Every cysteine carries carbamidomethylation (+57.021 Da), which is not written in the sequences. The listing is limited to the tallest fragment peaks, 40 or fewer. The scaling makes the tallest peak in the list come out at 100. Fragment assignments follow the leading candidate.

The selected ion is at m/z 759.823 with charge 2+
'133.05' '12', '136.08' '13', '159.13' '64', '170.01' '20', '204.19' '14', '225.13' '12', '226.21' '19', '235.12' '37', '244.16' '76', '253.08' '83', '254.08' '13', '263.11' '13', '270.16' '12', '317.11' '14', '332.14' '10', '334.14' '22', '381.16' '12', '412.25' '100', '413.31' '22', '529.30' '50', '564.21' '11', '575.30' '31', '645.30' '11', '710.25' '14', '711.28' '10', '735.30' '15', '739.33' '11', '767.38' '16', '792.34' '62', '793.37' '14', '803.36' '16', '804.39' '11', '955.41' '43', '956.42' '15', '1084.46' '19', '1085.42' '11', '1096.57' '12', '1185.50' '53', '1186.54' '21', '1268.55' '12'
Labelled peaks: Imm-Y (136.08), y2-H2O (226.21), y2 (244.16), b2-NH3 (317.11), b2 (334.14), y4 (412.25), y4 iso1 (413.31), b4 (564.21), y5 (575.30), b5-NH3 (710.25), y6 (735.30), y7 (792.34), y7 iso1 (793.37), y8 (955.41), y8 iso1 (956.42), y9 (1084.46), y9 iso1 (1085.42), y10 (1185.50), y10 iso1 (1186.54)
Proposed sequence: WM[Oxidation]TEYGCYPAPK (confidence 0.99)
Mods: oxidation on M2 | Intensity explained: 56% | Observed mass: 1517.631 Da | Order not fixed by the main ion series: W1-M2, P9-A10, P11-K12

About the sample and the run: The sample was taken from Trichodesmium erythraeum IMS101. Cleaved with trypsin. Recorded on Orbitrap Fusion. Fragments were measured at unit resolution, so match them within 0.5 m/z.